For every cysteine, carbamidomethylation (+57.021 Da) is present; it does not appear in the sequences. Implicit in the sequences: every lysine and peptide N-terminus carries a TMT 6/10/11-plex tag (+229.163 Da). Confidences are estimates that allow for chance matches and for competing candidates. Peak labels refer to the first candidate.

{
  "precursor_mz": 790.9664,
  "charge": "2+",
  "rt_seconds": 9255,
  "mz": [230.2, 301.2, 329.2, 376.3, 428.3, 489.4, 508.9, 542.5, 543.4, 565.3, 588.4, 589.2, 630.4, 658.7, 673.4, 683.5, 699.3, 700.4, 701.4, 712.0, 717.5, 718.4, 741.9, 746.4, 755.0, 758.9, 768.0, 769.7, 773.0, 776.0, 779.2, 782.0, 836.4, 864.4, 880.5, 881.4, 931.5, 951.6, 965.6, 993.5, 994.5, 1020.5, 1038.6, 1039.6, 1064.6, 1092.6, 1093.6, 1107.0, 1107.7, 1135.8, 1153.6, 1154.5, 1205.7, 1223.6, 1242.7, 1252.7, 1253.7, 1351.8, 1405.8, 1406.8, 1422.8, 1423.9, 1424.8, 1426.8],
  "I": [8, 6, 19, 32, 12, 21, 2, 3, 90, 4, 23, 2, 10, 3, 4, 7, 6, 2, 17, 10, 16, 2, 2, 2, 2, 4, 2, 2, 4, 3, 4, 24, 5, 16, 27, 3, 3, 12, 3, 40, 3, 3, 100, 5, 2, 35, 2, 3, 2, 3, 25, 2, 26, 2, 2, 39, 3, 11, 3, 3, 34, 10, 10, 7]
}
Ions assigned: 376.3 = y1 | 489.4 = y2 | 588.4 = y3 | 717.5 = y4 | 880.5 = y5 | 951.6 = y6 | 1038.6 = y7 | 1153.6 = y8 | 1252.7 = y9 | 329.2 = b1 | 428.3 = b2 | 543.4 = b3 | 630.4 = b4 | 701.4 = b5 | 864.4 = b6 | 993.5 = b7 | 1092.6 = b8 | 1205.7 = b9 | 1020.5 = y7-H2O | 1135.8 = y8-H2O | 683.5 = b5-H2O | 301.2 = a1 | 673.4 = a5 | 965.6 = a7 | 1064.6 = a8 | 782.0 = prec-H2O++ | 589.2 = y3 iso1 | 718.4 = y4 iso1 | 881.4 = y5 iso1 | 994.5 = b7 iso1 | 1039.6 = y7 iso1 | 1093.6 = b8 iso1 | 1154.5 = y8 iso1 | 1253.7 = y9 iso1
Ranked matches:
* VVDSAYEVIK 99%
PTMs: only the fixed ones | Formula: C67[13C]8H123N13[15N]2O21 | Calculated mass: 1579.9227 Da | Precursor mass error: -2.8 ppm | Matched intensity: 80% | Bond coverage: 9 of 9 | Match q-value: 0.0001 | Peptide ends: one end was not made by the enzyme

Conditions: Species: Rattus norvegicus. The proteins had been digested by trypsin. Fragmentation: CID; instrument: Orbitrap Fusion Lumos. Low-resolution MS/MS; allow 0.5 m/z on fragment masses.